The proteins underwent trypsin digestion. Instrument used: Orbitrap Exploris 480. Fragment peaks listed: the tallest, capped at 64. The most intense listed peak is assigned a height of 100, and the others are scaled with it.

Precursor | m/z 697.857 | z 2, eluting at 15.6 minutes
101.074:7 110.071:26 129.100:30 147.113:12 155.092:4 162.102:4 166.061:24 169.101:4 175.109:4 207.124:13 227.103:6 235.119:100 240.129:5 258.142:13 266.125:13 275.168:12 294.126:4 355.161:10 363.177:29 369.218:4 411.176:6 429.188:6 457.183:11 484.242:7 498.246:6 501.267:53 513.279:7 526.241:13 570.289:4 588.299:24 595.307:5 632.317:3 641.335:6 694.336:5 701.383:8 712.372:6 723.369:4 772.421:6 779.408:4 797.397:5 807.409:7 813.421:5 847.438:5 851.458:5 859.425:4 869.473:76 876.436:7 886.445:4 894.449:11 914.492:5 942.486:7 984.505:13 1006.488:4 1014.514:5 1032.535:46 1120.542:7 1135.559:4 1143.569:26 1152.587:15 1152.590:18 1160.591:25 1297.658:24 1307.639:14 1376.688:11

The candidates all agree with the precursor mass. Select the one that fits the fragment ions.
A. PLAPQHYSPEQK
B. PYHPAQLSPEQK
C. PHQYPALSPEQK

It is C, PHQYPALSPEQK. Series b and y, matched ions: 8 for A, 10 for B and 17 for C.

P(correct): 99%
Peak identities: 110.071 Imm-H, 147.113 y1+, 207.124 a2+, 227.103 int. PE, 235.119 b2+, 258.142 y2-NH3+, 266.125 int. HQ, 275.168 y2+, 355.161 int. PEQ, 363.177 b3+, 429.188 int. HQY, 484.242 y4-NH3+, 498.246 a4+, 501.267 y4+, 526.241 b4+, 570.289 y5-H2O+, 588.299 y5+, 595.307 int. PALSPE, 694.336 b6+, 701.383 y6+, 772.421 y7+, 807.409 b7+, 851.458 y8-H2O+, 869.473 y8+, 876.436 b8-H2O+, 894.449 b8+, 1032.535 y9+, 1120.542 b10+, 1143.569 y10-NH3+, 1160.591 y10+, 1297.658 y11+